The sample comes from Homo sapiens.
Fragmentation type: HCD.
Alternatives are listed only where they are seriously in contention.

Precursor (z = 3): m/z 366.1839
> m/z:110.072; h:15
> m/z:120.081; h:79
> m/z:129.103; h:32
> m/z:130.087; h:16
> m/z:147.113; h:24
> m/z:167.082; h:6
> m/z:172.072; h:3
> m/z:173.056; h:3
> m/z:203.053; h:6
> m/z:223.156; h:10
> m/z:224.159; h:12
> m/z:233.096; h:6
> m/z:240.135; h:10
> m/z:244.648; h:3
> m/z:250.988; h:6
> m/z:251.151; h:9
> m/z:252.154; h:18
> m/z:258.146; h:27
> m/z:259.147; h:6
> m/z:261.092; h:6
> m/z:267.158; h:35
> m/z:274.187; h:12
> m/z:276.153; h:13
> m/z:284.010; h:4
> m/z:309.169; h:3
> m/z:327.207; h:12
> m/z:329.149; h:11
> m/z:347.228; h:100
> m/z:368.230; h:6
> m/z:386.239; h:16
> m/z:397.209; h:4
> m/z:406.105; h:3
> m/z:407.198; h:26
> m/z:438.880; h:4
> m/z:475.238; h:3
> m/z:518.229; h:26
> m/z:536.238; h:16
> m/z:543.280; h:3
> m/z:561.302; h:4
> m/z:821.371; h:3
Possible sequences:
- FKDGLEMEK | 0.99
Formula: C48H77N11O16S
From protein: Translationally-controlled tumor protein (TPT1, P13693)
Position in protein: 163-171
Residues the ladder does not order: K2-L5
Peak labels:
120.081 → immonium F
129.103 → y(1)-18
130.087 → y(1)-17
147.113 → y(1)
173.056 → internal DG
233.096 → internal EM-28
258.146 → y(2)-18
259.147 → b(2)-17
261.092 → internal EM
276.153 → y(2)
407.198 → y(3)
475.238 → y(8)(2+)
518.229 → y(4)-18
536.238 → y(4)
561.302 → b(5)
821.371 → b(7)